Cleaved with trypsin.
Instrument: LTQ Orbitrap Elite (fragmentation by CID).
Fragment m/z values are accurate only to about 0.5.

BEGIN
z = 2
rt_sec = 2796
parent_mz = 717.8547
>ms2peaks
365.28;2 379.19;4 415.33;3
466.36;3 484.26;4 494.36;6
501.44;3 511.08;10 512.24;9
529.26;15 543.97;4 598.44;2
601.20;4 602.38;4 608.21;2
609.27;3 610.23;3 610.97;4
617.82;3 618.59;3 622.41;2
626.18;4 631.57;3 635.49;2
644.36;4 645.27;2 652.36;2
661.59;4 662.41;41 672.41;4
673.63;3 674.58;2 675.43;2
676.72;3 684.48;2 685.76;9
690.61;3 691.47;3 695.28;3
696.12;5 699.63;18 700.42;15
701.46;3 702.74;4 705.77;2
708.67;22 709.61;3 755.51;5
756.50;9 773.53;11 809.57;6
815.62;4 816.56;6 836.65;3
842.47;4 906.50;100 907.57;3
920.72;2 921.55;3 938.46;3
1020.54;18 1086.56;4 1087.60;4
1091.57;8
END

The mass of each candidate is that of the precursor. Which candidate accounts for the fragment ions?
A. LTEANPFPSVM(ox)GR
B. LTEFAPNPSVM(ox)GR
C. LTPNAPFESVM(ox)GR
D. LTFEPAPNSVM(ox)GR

LTEANPFPSVM(ox)GR, labeled A. Match counts for b and y ions: 13 for A, 6 for B, 4 for C and 4 for D.

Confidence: high
Peaks accounted for: y_3 at 379.19, b_4 at 415.33, y_9++ at 511.08, b_5 at 529.26, b_6-NH3 at 609.27, y_6-H2O at 644.36, y_6 at 662.41, p-H2O++ at 708.67, b_7-H2O at 755.51, b_7-NH3 at 756.50, b_7 at 773.53, a_8 at 842.47, y_8 at 906.50, y_8 isotope at 907.57, y_9 at 1020.54, y_10 at 1091.57